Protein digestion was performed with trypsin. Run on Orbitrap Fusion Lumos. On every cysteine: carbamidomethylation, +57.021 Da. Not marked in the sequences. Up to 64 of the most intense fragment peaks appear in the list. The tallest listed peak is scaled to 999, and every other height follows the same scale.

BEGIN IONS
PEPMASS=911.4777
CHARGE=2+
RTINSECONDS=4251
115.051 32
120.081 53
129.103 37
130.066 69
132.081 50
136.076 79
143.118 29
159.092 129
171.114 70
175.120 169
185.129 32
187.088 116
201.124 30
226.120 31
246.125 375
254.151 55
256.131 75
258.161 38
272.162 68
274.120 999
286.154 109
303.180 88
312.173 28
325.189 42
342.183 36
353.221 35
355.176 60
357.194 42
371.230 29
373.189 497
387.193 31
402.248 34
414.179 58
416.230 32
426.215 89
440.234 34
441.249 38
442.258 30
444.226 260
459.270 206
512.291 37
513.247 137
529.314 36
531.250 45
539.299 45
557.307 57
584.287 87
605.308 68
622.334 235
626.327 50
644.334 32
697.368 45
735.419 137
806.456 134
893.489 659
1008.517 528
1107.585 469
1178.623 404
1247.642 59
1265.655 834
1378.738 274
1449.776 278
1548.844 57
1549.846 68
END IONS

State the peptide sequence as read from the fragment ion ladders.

The precursor, m/z 911.4777 with charge state 2+, has neutral mass 1820.941 Da.

From the C-terminus, the y series, with water plus one proton (19.018) as its origin:
y1 175.120: +156.102 = R
y2 303.180: +128.060 = Q
y3 402.248: +99.068 = V
y4 459.270: +57.022 = G
y5 622.334: +163.064 = Y
y6 735.419: +113.085 = L/I
y7 806.456: +71.037 = A
y8 893.489: +87.033 = S
y9 1008.517: +115.028 = D
y10 1107.585: +99.068 = V
y11 1178.623: +71.038 = A
y12 1265.655: +87.032 = S
y13 1378.738: +113.083 = L/I
y14 1449.776: +71.038 = A
y15 1548.844: +99.068 = V
Gap between the last y ion and the whole peptide (MH+): 273.10 = a gap that may be C(+57.02) + L/I, or S + W (this step gives no order)

In the b series, reading runs from the N-terminus and begins at a proton (1.007):
b2 274.120: +273.113 = a gap that may be C(+57.02) + L/I, or S + W (this step gives no order)
b3 373.189: +99.069 = V
b4 444.226: +71.037 = A
b5 557.307: +113.081 = L/I

Sequence with mass gaps: [gap 273.113]VALSAVDSALYGVQR. Leu and Ile weigh the same, so both are written L.

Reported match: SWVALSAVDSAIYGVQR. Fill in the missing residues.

SW accounts for the 273.113 gap (calc. 273.111).
The whole peptide comes to 1820.942 Da, against 1820.941 measured.

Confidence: 0.99
Explained peaks:
- b2, 274.12
- y12, 1265.66
- y8, 893.49
- y9, 1008.52
- b3, 373.19
- y10, 1107.59
- y11, 1178.62
- a2, 246.13
- y14, 1449.78
- y13, 1378.74
- b4, 444.23
- y5, 622.33
- y4, 459.27
- y1, 175.12
- y6, 735.42
- y7, 806.46
- immonium W, 159.09
- y2-NH3, 286.15
- b4-H2O, 426.22
- y2, 303.18
- immonium Y, 136.08
- internal VA, 171.11
- internal ALS, 272.16
- y5-NH3, 605.31
- y15+i, 1549.85
- b3-H2O, 355.18
- y12-H2O, 1247.64
- b5, 557.31
- y15, 1548.84
- internal ALS-H2O, 254.15
- b6-H2O, 626.33
- b7-H2O, 697.37
- b5-H2O, 539.30
- internal WVA, 357.19
- a5, 529.31
- y3, 402.25
- a4, 416.23
- internal AL, 185.13
- internal LS, 201.12
- internal VALS, 371.23
- internal VA-CO, 143.12